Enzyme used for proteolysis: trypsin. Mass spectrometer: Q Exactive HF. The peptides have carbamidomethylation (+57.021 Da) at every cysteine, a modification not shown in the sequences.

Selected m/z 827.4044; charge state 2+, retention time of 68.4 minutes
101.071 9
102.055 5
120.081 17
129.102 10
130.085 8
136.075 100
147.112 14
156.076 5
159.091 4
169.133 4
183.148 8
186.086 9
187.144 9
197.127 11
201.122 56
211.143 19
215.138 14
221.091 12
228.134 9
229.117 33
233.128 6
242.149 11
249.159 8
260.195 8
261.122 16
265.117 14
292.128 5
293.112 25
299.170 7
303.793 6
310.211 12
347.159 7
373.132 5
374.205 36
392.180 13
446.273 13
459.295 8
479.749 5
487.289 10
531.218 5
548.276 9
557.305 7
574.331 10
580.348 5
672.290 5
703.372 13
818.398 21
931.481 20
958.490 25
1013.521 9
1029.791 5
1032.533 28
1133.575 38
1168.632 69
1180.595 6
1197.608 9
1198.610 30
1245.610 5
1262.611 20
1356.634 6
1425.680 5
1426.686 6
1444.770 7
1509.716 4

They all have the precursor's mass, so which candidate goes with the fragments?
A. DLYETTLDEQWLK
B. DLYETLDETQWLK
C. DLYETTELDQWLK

DLYETTLDEQWLK, candidate A. Matched b and y ion counts: 13 for A, 10 for B and 11 for C.

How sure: 99%
Matched peaks:
  136.075 immonium Y
  201.122 a2
  1133.575 y9
  229.117 b2
  1032.533 y8
  293.112 internal YE
  818.398 y6
  931.481 y7
  1262.611 y10
  215.138 internal TL
  147.112 y1
  265.117 internal YE-CO
  703.372 y5
  446.273 y3
  392.180 b3
  197.127 internal TL-H2O
  574.331 y4
  129.102 y1-H2O
  187.144 internal TL-CO
  101.071 immonium Q
  130.085 y1-NH3
  260.195 y2
  557.305 y4-NH3
  1426.686 y11 M+1
  1425.680 y11
  373.132 internal DEQ
  102.055 immonium E
  159.091 immonium W